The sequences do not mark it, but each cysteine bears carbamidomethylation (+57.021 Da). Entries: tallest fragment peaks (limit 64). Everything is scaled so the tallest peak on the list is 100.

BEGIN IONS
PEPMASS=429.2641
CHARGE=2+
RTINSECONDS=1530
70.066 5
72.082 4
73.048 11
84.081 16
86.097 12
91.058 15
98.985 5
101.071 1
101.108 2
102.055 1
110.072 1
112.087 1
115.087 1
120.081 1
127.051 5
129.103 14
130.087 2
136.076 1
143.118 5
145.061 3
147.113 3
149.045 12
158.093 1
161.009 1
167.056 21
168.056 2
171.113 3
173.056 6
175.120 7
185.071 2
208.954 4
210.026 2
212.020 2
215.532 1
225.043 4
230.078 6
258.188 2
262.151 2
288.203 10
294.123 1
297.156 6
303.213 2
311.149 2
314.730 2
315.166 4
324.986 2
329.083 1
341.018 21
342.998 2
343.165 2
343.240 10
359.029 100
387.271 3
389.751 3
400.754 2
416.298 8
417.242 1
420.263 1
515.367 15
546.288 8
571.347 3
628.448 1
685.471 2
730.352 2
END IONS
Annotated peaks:
147.113  y1 +K
303.213  y2 +R
416.298  y3 +L
515.367  y4 +V
258.188  y4(2+)
628.448  y5 +L
314.730  y5(2+)
685.471  y6 +G
343.240  y6(2+)
400.754  y7(2+) +D
173.056  b2 +GD
230.078  b3 +G
343.165  b4 +L
129.103  y1-18
130.087  y1-17
145.061  a2
315.166  a4
420.263  p-18(2+)
72.082  immonium V
84.081  immonium K-17
86.097  immonium L/I
101.108  immonium K
112.087  immonium R-17
Peptide matches:
* GDGLVLRK: near certain
PTMs: none
Formula: C37H68N12O11
Theoretical neutral mass: 856.5131 Da
Matched intensity: 30%
Cleavages seen: 7 of 7
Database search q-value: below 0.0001
Stretches of unproven order: none

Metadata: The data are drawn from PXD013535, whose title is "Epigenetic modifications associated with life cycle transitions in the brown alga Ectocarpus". Source organism: Ectocarpus siliculosus. The protein sample was treated with trypsin for digestion. Run on Q Exactive HF-X, fragmented with HCD.